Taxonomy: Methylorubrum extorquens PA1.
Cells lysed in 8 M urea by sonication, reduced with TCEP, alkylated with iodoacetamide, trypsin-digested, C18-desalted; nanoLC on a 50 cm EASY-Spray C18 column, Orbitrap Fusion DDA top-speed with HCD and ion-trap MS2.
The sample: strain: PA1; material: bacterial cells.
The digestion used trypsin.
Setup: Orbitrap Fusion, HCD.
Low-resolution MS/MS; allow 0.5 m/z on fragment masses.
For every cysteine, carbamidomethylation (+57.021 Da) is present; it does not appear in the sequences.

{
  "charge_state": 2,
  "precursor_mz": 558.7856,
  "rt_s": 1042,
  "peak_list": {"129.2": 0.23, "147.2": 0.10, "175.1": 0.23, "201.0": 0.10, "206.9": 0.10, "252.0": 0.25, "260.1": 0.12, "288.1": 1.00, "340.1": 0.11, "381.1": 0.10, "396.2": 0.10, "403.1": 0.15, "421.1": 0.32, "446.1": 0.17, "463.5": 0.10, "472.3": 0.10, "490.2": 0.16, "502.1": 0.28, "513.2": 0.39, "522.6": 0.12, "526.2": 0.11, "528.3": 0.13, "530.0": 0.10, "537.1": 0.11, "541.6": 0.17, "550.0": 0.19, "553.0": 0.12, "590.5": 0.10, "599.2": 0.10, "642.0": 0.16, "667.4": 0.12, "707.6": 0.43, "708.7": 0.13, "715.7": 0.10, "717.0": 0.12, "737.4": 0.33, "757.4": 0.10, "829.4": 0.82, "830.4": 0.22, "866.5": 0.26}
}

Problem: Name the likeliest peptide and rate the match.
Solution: RVVEDDDLR (highly likely, 90%)

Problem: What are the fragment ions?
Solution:
| m/z | ion |
|---|---|
| 175.1 | y1 |
| 288.1 | y2 |
| 403.1 | y3 |
| 599.2 | b5 |
| 829.4 | b7 |
| 129.2 | a1 |
| 550.0 | prec-H2O 2+ |
| 830.4 | b7 isotope |

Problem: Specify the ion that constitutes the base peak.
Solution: m/z 288.1, ion y2, the last 2 residues (LR), charge 1+.